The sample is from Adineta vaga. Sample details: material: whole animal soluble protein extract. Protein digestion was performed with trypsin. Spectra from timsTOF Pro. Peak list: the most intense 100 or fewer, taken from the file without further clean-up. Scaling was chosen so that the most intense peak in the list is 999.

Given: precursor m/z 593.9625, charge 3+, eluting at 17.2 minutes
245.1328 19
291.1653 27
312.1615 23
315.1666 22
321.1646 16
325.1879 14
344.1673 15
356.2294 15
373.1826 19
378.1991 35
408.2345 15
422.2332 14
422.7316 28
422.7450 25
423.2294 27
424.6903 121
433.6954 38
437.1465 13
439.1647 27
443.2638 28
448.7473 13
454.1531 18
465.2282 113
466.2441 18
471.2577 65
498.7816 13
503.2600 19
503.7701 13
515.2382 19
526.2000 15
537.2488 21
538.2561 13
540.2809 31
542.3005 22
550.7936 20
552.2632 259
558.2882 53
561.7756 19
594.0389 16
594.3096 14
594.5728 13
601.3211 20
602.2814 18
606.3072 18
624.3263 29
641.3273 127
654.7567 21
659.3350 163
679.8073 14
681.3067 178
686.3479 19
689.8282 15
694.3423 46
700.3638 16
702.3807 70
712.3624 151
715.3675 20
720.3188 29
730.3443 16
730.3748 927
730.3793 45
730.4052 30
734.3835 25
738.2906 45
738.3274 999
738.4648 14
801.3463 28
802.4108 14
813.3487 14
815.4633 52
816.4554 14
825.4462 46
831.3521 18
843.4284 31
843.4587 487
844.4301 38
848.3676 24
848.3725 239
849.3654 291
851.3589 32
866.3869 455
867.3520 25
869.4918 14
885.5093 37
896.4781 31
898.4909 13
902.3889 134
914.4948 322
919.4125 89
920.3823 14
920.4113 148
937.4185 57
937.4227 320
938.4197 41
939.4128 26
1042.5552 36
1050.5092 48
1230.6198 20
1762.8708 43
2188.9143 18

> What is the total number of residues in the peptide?
19 residues in total.

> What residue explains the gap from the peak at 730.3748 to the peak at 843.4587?
The gap comes to 113.0839. The residue that fits is leucine or isoleucine (L/I), residue mass 113.0841.

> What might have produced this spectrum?
KGEGVSTAIAQGESSSGSK
Certainty: very strong
Runners-up: nothing close

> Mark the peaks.
291.1653 y(3), 378.1991 y(4), 465.2282 y(5), 552.2632 y(6), 681.3067 y(7), 738.3274 y(8), 866.3869 y(9), 433.6954 y(9)²⁺, 937.4227 y(10), 1050.5092 y(11), 315.1666 b(3), 471.2577 b(5), 558.2882 b(6), 659.3350 b(7), 730.3748 b(8), 843.4587 b(9), 422.2332 b(9)²⁺, 914.4948 b(10), 1042.5552 b(11), 720.3188 y(8)-H2O, 848.3725 y(9)-H2O, 849.3654 y(9)-NH3, 424.6903 y(9)-H2O²⁺, 919.4125 y(10)-H2O, 540.2809 b(6)-H2O, 641.3273 b(7)-H2O, 321.1646 b(7)-H2O²⁺, 712.3624 b(8)-H2O, 825.4462 b(9)-H2O, 896.4781 b(10)-H2O, 448.7473 b(10)-H2O²⁺, 443.2638 a(5), 702.3807 a(8), 815.4633 a(9), 938.4197 y(10) isotope

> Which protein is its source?
Histone H2A (H2Abd2, B5LNG1), residues 122 to 140.

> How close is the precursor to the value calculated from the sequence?
From the calculated m/z, 593.9622, an error of +0.6 ppm follows.